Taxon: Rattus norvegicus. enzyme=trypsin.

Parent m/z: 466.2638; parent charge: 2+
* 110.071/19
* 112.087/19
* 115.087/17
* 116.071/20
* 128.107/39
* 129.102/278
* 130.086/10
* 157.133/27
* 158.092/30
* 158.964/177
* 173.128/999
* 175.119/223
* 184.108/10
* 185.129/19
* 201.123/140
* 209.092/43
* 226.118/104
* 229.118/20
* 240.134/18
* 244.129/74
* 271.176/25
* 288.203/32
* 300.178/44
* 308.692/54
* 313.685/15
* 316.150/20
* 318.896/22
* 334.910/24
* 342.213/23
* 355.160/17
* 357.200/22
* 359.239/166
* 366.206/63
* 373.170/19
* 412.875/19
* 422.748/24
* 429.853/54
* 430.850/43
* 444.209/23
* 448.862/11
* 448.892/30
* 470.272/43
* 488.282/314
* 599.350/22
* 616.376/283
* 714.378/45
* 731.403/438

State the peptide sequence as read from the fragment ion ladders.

A neutral mass of 930.513 Da follows from the precursor at m/z 466.2638 with charge 2+.

y ladder as read from the C-terminus, with water plus a proton (19.018) as the base:
y1 175.119: +156.101 = R
y2 288.203: +113.084 = L/I
y3 359.239: +71.036 = A
y4 488.282: +129.043 = E
y5 616.376: +128.094 = K
y6 731.403: +115.027 = D
Intact peptide (MH+) less the final y ion: 200.12 = a gap, perhaps L/I + S, or T + V

b series read N-terminus first; origin at a proton (1.007):
b2 201.123: +200.116 = a gap, perhaps L/I + S, or T + V
b3 316.150: +115.027 = D

So far the sequence reads (200.116 Da)DKEALR, with masses in place of the unread parts. Each L may be isoleucine.

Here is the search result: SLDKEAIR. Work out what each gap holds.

- SL: calculated 200.116, observed 200.116
Peptide mass: 930.513 Da (calculated).

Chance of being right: 99%
Annotated peaks: 175.119 = y1, 288.203 = y2, 359.239 = y3, 488.282 = y4, 616.376 = y5, 308.692 = y5^2, 731.403 = y6, 366.206 = y6^2, 422.748 = y7^2, 201.123 = b2, 316.150 = b3, 158.092 = y1-17, 271.176 = y2-17, 342.213 = y3-17, 470.272 = y4-18, 599.350 = y5-17, 300.178 = y5-17^2, 714.378 = y6-17, 357.200 = y6-18^2, 173.128 = a2, 157.133 = int AI-28, 185.129 = int AI, 229.118 = int LD, 244.129 = int DK, 355.160 = int DKE-18, 373.170 = int DKE, 444.209 = int DKEA, 112.087 = Imm-R-17